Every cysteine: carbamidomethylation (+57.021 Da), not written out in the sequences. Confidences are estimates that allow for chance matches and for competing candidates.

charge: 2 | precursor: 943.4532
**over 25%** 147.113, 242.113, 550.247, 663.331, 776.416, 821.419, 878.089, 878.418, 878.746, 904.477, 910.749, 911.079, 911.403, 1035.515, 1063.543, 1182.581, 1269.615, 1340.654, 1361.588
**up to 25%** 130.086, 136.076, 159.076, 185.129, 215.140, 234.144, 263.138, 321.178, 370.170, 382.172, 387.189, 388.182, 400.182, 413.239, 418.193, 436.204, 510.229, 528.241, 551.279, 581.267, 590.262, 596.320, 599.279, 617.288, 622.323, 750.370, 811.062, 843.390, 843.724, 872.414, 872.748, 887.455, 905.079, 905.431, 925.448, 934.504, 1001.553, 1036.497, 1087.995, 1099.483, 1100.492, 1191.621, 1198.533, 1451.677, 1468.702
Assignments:
147.11 → y1 +K
234.14 → y2 +S
321.18 → y3 +S
436.20 → y4 +D
550.25 → y5 +N
663.33 → y6 +L
776.42 → y7 +L
904.48 → y8 +Q
1035.52 → y9 +M
1182.58 → y10 +F
1269.62 → y11 +S
1340.65 → y12 +A
1468.70 → y13 +Q
159.08 → b2 +GT
418.19 → b5 +TGT
617.29 → b7 +QA
130.09 → y1-NH3
887.46 → y8-NH3
1451.68 → y13-NH3
242.11 → b3-H2O
400.18 → b5-H2O
528.24 → b6-H2O
599.28 → b7-H2O
388.18 → int(TGTQ)
Proposed peptide: GTTGTQASFMQLLNDSSK
Chance of being right: 99%
Modified residues: none | Chemical formula: C78H128N22O30S | Theoretical neutral mass: 1884.8887 Da | Precursor mass error: +1.6 ppm | Bond coverage: 14 of 17 | Source protein: Adenylosuccinate lyase (PSYICH_LOCUS4437, A0A9P0CN10) | Neutral mass: 1884.892 Da

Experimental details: The sample is from Psylliodes chrysocephalus. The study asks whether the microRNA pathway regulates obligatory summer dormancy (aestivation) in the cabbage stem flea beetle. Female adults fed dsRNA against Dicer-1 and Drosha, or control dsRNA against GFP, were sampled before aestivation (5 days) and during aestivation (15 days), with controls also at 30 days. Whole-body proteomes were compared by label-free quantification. Sample details: material: whole body, adult females (pool of 4). Digestion of the proteins employed trypsin. Setup: Q Exactive, HCD.